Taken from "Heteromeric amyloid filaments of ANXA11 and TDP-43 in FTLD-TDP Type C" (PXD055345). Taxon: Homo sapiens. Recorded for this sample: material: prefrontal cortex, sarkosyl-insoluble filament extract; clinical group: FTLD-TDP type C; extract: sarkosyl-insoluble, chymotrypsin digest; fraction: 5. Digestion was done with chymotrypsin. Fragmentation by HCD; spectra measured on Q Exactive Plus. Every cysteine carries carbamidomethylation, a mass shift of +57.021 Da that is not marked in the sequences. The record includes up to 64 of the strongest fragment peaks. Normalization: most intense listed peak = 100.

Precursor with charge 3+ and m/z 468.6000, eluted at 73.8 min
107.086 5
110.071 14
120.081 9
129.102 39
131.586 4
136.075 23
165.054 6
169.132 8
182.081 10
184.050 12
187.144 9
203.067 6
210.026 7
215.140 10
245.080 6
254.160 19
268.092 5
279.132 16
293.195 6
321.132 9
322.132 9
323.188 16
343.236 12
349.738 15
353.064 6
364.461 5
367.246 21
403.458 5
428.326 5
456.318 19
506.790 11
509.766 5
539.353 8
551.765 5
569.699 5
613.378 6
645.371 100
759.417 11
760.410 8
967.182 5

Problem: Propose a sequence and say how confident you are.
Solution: KITLTSDPRLPY - 0.99

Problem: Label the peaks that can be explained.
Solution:
136.075,Y immonium
182.081,y1
187.144,internal IT-CO
203.067,internal SD
215.140,internal IT
254.160,internal PR
279.132,y2
323.188,y5++
343.236,b3
367.246,internal PRL
428.326,a4
456.318,b4
506.790,b9++
539.353,b5-H2O
645.371,y5
759.417,b7
760.410,y6

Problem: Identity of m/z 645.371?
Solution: Peak at m/z 645.371, assigned y5: the last 5 residues (PRLPY), charge 1+.

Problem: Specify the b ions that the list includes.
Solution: b3, b4, b7 and b9.

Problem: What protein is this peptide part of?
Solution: Ubiquitin-fold modifier 1 (UFM1, P61960), residues 7 to 18.

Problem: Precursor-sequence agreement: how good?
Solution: Taking 468.6013 as the calculated m/z, the error equals -2.7 ppm.